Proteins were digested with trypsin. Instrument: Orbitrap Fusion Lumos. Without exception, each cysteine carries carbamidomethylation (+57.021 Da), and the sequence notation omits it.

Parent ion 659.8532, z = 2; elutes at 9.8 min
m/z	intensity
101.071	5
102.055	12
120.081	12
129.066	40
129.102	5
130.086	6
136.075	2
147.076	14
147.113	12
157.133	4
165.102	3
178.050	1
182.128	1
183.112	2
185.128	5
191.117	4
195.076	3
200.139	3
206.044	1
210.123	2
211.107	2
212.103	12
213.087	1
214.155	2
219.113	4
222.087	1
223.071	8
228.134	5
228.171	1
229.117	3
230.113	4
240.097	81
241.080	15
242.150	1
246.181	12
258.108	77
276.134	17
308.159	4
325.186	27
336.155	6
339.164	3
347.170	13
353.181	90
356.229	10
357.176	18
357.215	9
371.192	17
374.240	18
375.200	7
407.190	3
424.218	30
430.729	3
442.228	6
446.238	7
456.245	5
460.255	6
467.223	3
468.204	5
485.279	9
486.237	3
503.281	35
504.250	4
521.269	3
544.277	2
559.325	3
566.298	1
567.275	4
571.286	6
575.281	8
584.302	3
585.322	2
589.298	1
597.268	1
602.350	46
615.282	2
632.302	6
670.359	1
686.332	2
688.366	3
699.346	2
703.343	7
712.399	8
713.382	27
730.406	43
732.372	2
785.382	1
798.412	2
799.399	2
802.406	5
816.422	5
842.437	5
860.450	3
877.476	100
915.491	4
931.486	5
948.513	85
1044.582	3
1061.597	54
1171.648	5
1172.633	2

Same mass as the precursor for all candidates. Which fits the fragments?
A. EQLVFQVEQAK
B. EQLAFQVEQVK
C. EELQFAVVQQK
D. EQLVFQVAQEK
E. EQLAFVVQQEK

It's B: EQLAFQVEQVK. Matched ions (b and y): 5 for A, 14 for B, 1 for C, 6 for D and 11 for E.

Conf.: 0.99
Fragment ions: 101.071 -> imm. Q, 102.055 -> a1, 120.081 -> imm. F, 129.102 -> y1-H2O, 130.086 -> y1-NH3, 147.113 -> y1, 157.133 -> int(LA-CO), 185.128 -> int(LA), 191.117 -> int(AF-CO), 200.139 -> int(QV-CO), 211.107 -> int(VE-H2O), 214.155 -> int(QL-CO), 219.113 -> int(AF), 228.134 -> int(QV), 228.171 -> y2-H2O, 229.117 -> int(VE), 230.113 -> a2, 240.097 -> b2-H2O, 241.080 -> b2-NH3, 242.150 -> int(QL), 246.181 -> y2, 258.108 -> b2, 276.134 -> int(FQ), 339.164 -> int(QVE-H2O), 347.170 -> int(AFQ), 353.181 -> b3-H2O, 356.229 -> y3-H2O, 357.176 -> int(QVE), 357.215 -> y3-NH3, 371.192 -> b3, 374.240 -> y3, 375.200 -> int(FQV), 424.218 -> b4-H2O, 430.729 -> y7-NH3++, 442.228 -> b4, 446.238 -> int(AFQV), 456.245 -> int(VEQV), 460.255 -> int(QLAF), 503.281 -> y4, 571.286 -> b5-H2O, 585.322 -> y5-NH3, 589.298 -> b5, 602.350 -> y5, 699.346 -> b6-H2O, 712.399 -> y6-H2O, 713.382 -> y6-NH3, 730.406 -> y6, 798.412 -> b7-H2O, 799.399 -> b7-NH3, 816.422 -> b7, 860.450 -> y7-NH3, 877.476 -> y7, 931.486 -> y8-NH3, 948.513 -> y8, 1061.597 -> y9, 1171.648 -> y10-H2O, 1172.633 -> y10-NH3